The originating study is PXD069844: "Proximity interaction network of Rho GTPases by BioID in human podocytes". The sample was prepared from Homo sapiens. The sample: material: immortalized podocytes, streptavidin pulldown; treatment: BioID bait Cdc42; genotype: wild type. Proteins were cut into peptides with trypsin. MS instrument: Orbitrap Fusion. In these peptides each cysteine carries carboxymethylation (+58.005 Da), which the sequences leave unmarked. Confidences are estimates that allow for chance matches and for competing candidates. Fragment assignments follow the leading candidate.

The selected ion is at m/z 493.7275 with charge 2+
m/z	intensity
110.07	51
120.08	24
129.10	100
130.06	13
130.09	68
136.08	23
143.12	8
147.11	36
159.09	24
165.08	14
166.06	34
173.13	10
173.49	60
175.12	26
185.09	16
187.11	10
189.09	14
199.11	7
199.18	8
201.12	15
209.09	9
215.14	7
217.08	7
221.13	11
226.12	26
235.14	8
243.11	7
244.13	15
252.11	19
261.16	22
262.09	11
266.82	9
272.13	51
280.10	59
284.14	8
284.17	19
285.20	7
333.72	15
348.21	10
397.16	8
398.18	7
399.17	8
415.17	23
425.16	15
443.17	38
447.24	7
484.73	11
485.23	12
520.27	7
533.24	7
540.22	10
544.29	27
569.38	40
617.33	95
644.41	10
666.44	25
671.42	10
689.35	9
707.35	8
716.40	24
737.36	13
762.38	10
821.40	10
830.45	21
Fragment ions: y1 (147.11), y2 (261.16), y3 (447.24), y4 (544.29), y5 (707.35), y6 (821.40), b1 (166.06), b2 (280.10), b3 (443.17), b4 (540.22), y1-H2O (129.10), y1-NH3 (130.09), y2-NH3 (244.13), b2-H2O (262.09), b3-H2O (425.16), a2 (252.11), a3 (415.17), precursor-H2O++ (484.73), int. PWN (398.18), imm H (110.07), imm Y (136.08), imm W (159.09), precursor-H2O++ 13C (485.23)
Candidate sequences:
- (+27.99)-HNYPWNK	0.90
Mods: formylation on the N-terminus
Theoretical neutral mass: 985.4406 Da
Matched intensity: 47%
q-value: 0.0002
Measured neutral mass: 985.440 Da
Residues the ladder does not order: none